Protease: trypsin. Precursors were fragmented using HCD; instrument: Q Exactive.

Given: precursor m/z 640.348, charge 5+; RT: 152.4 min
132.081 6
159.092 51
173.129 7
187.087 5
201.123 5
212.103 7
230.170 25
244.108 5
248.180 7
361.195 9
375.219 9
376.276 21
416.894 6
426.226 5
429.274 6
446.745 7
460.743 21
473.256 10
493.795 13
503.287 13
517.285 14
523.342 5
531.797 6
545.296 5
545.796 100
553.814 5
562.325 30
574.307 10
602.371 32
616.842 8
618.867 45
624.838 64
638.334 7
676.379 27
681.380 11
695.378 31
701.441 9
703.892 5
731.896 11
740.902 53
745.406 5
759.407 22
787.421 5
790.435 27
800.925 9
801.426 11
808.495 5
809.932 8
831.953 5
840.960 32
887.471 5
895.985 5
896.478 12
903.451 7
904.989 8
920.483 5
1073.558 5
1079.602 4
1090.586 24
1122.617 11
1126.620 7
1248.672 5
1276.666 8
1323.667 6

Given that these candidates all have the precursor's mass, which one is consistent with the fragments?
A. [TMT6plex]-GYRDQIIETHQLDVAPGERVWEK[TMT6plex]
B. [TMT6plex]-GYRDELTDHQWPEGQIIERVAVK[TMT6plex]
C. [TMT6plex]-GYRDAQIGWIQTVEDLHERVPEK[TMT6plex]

[TMT6plex]-GYRDAQIGWIQTVEDLHERVPEK[TMT6plex], listed as C. b and y ions matched: 2 for A, 2 for B and 23 for C.

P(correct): 99%
Peak annotations: 159.09 [immonium W], 173.13 [int. TV-CO], 201.12 [int. TV], 230.17 [intact tag], 244.11 [int. GW], 361.20 [b4++], 375.22 [y7+++], 376.28 [y1+], 429.27 [y5++], 460.74 [b6++], 493.80 [y6++], 517.29 [b7++], 545.80 [b8++], 553.81 [y7-NH3++], 562.33 [y7++], 602.37 [y3+], 618.87 [y8++], 676.38 [y9++], 695.38 [b10++], 701.44 [y4+], 731.90 [y10-H2O++], 740.90 [y10++], 759.41 [b11++], 790.44 [y11++], 800.93 [b12-H2O++], 801.43 [b12-H2O++ isotope], 809.93 [b12++], 831.95 [y12-H2O++], 840.96 [y12++], 895.99 [y13-H2O++], 896.48 [y13-NH3++], 903.45 [b6-NH3+], 904.99 [y13++], 920.48 [b6+], 1073.56 [b8-NH3+], 1090.59 [b8+], 1248.67 [a9+], 1276.67 [b9+]